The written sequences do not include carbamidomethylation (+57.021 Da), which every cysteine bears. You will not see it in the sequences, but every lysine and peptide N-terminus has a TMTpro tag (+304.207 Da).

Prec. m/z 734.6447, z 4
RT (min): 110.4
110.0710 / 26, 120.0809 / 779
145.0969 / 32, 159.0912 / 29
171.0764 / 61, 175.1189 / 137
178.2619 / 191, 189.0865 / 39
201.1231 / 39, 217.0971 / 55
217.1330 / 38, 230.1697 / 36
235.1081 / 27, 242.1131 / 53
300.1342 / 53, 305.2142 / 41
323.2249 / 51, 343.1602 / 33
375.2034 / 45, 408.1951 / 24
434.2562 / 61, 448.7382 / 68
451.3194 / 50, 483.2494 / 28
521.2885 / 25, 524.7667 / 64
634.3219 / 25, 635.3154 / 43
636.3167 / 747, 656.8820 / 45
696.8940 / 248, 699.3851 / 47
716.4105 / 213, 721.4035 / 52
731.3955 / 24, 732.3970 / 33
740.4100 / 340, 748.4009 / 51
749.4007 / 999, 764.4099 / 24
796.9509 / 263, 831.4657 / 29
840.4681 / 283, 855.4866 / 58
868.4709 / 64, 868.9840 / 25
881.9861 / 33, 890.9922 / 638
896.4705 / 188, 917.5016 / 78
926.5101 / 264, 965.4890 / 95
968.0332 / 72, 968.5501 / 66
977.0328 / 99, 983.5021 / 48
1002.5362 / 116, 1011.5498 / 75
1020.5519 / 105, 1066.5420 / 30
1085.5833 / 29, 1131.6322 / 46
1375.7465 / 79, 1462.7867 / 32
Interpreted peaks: y1 +R = 175.1189, y6 = 716.4105, y11^2 = 696.8940, y12^2 +S = 740.4100, y13^2 +L = 796.9509, y14^2 +S = 840.4681, y15^2 +T = 890.9922, y16^2 +A = 926.5101, y17^2 +T = 977.0328, y18^2 +S = 1020.5519, b1 +E = 434.2562, b2 +S = 521.2885, b3 +D = 636.3167, b4 +L = 749.4007, b5 +F = 896.4705, b6 +S = 983.5021, y6-17 = 699.3851, y7-17 = 855.4866, y9-17 = 1131.6322, y11-17 = 1375.7465, y12-17 = 1462.7867, y14-18^2 = 831.4657, y15-18^2 = 881.9861, y16-18^2 = 917.5016, y17-18^2 = 968.0332, y18-18^2 = 1011.5498, b4-18 = 731.3955, b6-18 = 965.4890, b7-18 = 1066.5420, a4 = 721.4035, a5 = 868.4709, ST-18 internal = 171.0764, ST internal = 189.0865, SL internal = 201.1231, FS-18 internal = 217.0971, FS internal = 235.1081, PFY internal = 408.1951, imm(F) = 120.0809, whole tag = 305.2142
Match: ESDLFSTATSLSPFYLRPPSFLR (99%)
Chemical formula: C130[13C]7H208N30[15N]2O39
Calculated monoisotopic mass: 2934.5452 Da
Matched intensity: 84%
Bond coverage: 14 of 22
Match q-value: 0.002
Organism: Mus musculus
Cleavage: one end was not made by the enzyme
Residues the ladder does not order: P13-R17, P18-L22

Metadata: Derived from Mus musculus. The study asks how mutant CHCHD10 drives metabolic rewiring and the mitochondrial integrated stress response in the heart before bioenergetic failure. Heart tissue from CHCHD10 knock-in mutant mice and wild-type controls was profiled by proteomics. Recorded for this sample: material: heart. The protease here was trypsin. Instrument used: Orbitrap Fusion Lumos. Fragmentation used: HCD.